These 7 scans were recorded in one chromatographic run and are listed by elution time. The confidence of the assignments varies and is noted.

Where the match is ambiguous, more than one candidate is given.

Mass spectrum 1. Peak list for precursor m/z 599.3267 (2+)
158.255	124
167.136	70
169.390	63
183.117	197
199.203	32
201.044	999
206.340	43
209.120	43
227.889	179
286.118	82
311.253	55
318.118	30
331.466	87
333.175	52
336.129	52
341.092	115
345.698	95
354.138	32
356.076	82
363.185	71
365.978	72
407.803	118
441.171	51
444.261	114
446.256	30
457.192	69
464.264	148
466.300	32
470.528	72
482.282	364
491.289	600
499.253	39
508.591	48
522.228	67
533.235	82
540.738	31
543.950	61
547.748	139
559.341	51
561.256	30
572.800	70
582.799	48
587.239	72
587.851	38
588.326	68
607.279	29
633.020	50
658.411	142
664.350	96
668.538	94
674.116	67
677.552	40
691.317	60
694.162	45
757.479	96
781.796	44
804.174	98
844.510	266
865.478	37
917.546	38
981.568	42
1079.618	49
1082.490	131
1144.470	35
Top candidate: SEHSVVLLGEK (99%)
Formula: C52H88N14O18
Precursor mass error: -1.0 ppm
Bond coverage: 7 of 10
Residues the ladder does not order: S1-E2, G9-K11
Identified fragments: 491.289 -> y9++, 482.282 -> y9-H2O++, 844.510 -> y8, 658.411 -> y6, 757.479 -> y7, 522.228 -> b5-H2O, 333.175 -> y3, 336.129 -> b3-H2O, 559.341 -> y5, 441.171 -> b4, 981.568 -> y9, 865.478 -> b8, 354.138 -> b3, 446.256 -> y4

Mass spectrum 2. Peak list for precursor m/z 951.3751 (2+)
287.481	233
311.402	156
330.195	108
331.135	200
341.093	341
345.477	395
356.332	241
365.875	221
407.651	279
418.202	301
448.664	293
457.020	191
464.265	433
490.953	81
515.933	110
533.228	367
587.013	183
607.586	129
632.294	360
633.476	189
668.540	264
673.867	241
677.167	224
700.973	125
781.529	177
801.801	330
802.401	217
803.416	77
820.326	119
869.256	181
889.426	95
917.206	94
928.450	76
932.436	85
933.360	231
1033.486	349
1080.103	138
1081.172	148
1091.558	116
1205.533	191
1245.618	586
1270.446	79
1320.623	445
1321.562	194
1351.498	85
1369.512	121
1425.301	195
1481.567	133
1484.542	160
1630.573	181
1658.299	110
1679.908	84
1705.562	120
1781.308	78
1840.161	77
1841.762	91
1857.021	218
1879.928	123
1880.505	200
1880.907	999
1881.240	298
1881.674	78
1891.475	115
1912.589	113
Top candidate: FDSAC[+58.0055]N[+0.9840]GDSGSGLVDGEGR (90%)
Identified fragments: 533.228 -> y5, 632.294 -> y6, 1033.486 -> y11, 418.202 -> y4, 802.401 -> y8, 1205.533 -> y13, 869.256 -> b8, 1484.542 -> b15, 1481.567 -> y15, 1369.512 -> b14, 820.326 -> y17++, 889.426 -> y9, 1351.498 -> b14-H2O, 1270.446 -> b13, 928.450 -> y10-H2O

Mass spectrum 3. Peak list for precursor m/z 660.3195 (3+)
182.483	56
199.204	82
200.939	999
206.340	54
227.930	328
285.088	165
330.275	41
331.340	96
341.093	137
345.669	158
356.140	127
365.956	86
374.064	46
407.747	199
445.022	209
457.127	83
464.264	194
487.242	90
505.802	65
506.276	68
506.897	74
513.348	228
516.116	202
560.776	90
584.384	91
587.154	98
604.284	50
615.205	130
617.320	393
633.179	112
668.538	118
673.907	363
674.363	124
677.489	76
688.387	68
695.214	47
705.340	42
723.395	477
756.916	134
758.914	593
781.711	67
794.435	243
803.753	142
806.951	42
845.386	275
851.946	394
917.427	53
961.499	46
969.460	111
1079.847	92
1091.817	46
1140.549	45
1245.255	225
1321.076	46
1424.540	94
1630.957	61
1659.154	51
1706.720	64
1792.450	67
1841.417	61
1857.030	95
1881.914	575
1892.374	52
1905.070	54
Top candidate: C[+58.0055]DNAAVILFKPDLDEQ[+0.9840]K at M+1 (50%); or C[+58.0055]DN[+0.9840]AAVILFKPDLDEQ[+0.9840]K (40%)
Identified fragments, taking the likeliest candidate: 758.914 -> y13++, 723.395 -> y12++, 617.320 -> y10++, 845.386 -> y7, 794.435 -> y14++, 615.205 -> b6-NH3, 560.776 -> y9++, 487.242 -> y8++, 374.064 -> b3-NH3

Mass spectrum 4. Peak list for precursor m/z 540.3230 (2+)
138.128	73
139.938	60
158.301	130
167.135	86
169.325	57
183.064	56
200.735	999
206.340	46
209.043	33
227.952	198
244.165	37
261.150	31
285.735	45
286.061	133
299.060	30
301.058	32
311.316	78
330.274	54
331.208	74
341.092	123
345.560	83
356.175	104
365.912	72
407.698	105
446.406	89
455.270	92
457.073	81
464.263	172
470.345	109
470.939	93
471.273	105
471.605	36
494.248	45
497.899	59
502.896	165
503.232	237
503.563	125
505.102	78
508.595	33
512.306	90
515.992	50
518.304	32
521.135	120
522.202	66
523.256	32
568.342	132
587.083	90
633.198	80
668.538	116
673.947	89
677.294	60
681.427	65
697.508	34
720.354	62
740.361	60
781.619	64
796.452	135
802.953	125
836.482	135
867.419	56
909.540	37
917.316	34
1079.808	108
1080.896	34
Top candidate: GLLDLPNLPK (65%)
Identified fragments: 836.482 -> b8, 796.452 -> y7, 568.342 -> y5, 455.270 -> y8++, 512.306 -> b5, 681.427 -> y6, 909.540 -> y8, 244.165 -> y2

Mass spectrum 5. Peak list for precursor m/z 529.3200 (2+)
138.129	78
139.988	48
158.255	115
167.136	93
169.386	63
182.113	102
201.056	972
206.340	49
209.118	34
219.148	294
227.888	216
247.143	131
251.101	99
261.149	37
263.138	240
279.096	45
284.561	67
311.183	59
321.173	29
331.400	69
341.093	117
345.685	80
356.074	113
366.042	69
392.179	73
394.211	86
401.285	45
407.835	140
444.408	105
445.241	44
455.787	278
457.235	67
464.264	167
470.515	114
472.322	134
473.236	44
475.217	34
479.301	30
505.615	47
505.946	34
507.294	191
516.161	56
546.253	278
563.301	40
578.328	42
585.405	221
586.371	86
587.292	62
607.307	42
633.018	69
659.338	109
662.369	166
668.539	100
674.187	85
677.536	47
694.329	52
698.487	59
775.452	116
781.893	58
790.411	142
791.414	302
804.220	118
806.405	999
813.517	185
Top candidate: FPDILALLR (90%)
Formula: C51H84N12O12
Precursor mass error: -7.3 ppm
Bond coverage: 6 of 8
Residues the ladder does not order: L7-R9
Identified fragments: 455.787 -> y8++, 585.405 -> y5, 813.517 -> y7, 472.322 -> y4, 698.487 -> y6, 401.285 -> y3, 445.241 -> a4, 473.236 -> b4

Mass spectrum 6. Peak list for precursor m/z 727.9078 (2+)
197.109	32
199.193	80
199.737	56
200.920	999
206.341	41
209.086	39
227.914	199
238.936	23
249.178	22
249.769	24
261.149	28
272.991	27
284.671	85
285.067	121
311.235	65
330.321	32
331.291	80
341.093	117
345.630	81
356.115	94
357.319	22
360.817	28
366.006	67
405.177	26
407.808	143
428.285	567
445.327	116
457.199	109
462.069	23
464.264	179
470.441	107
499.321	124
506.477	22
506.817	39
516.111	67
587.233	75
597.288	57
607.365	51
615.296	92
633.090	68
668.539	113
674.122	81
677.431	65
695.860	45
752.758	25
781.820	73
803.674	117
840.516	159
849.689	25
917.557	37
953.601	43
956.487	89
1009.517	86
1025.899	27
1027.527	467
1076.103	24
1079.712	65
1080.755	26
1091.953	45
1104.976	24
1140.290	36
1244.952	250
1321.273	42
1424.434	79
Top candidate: GDIDTIIN(deam)LAPALK (60%)
Identified fragments: 428.285 -> y4, 1027.527 -> b10, 840.516 -> y8, 499.321 -> y5, 615.296 -> b6, 956.487 -> b9, 1009.517 -> b10-H2O, 597.288 -> b6-H2O, 953.601 -> y9

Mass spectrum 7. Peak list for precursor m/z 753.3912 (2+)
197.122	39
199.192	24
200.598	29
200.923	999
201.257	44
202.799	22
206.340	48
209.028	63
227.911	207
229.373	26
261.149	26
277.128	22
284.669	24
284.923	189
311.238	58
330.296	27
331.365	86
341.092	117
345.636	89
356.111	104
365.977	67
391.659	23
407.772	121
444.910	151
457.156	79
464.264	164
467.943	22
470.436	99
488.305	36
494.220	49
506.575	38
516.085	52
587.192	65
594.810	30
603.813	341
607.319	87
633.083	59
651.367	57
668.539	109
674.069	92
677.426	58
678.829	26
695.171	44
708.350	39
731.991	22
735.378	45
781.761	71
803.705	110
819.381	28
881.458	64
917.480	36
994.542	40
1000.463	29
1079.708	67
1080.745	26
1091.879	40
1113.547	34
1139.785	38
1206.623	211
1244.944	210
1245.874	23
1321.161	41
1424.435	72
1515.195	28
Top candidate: EGLPDLTQ(deam)YLDKL (85%)
Formula: C68H108N14O24
Precursor mass error: +1.2 ppm
Bond coverage: 5 of 12
Residues the ladder does not order: E1-L3, P4-D5, T7-Q8, L10-L13
Identified fragments: 603.813 -> y10++, 1206.623 -> y10, 881.458 -> y7, 651.367 -> y5, 494.220 -> b5-H2O, 994.542 -> y8, 708.350 -> b7-H2O, 488.305 -> y4, 1113.547 -> b10-H2O, 594.810 -> y10-H2O++, 1000.463 -> b9-H2O, 678.829 -> b12-H2O++

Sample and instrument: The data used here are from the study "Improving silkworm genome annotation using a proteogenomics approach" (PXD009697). Organism of origin: Bombyx mori. enzyme=trypsin. MS instrument: LTQ Orbitrap.